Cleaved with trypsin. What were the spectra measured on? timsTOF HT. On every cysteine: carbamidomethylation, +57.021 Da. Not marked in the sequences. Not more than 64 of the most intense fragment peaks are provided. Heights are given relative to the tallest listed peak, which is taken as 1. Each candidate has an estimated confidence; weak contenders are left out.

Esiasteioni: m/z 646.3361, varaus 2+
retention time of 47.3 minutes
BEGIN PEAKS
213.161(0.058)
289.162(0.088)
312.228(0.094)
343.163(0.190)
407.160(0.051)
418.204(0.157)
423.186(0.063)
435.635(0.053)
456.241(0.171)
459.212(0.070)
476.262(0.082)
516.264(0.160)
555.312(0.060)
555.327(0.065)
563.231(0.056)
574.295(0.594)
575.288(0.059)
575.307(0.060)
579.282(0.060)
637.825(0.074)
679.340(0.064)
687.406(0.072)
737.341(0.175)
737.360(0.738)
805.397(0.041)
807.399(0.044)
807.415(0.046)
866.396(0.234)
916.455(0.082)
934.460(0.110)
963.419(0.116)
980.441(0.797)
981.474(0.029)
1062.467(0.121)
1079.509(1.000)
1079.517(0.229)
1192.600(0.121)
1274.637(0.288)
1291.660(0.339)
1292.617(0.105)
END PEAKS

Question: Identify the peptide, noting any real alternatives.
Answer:
  VLVNEYGVEGGR (0.99)

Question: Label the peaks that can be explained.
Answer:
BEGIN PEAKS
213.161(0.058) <b2>
289.162(0.088) <y3>
312.228(0.094) <b3>
343.163(0.190) <int. VNE>
407.160(0.051) <?>
418.204(0.157) <y4>
423.186(0.063) <?>
435.635(0.053) <?>
456.241(0.171) <?>
459.212(0.070) <?>
476.262(0.082) <?>
516.264(0.160) <?>
555.312(0.060) <b5>
555.327(0.065) <?>
563.231(0.056) <?>
574.295(0.594) <y6>
575.288(0.059) <?>
575.307(0.060) <?>
579.282(0.060) <?>
637.825(0.074) <precursor-NH3++>
679.340(0.064) <?>
687.406(0.072) <?>
737.341(0.175) <?>
737.360(0.738) <y7>
805.397(0.041) <?>
807.399(0.044) <?>
807.415(0.046) <?>
866.396(0.234) <y8>
916.455(0.082) <?>
934.460(0.110) <?>
963.419(0.116) <y9-NH3>
980.441(0.797) <y9>
981.474(0.029) <?>
1062.467(0.121) <y10-NH3>
1079.509(1.000) <y10>
1079.517(0.229) <?>
1192.600(0.121) <y11>
1274.637(0.288) <?>
1291.660(0.339) <precursor>
1292.617(0.105) <?>
END PEAKS

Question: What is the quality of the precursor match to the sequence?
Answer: Since the calculated m/z is 646.3357, the error works out to +0.6 ppm.

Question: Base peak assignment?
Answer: Ion y10 is the peak at m/z 1079.509: the last 10 residues (VNEYGVEGGR), charge 1+.

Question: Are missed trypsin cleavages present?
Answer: Zero.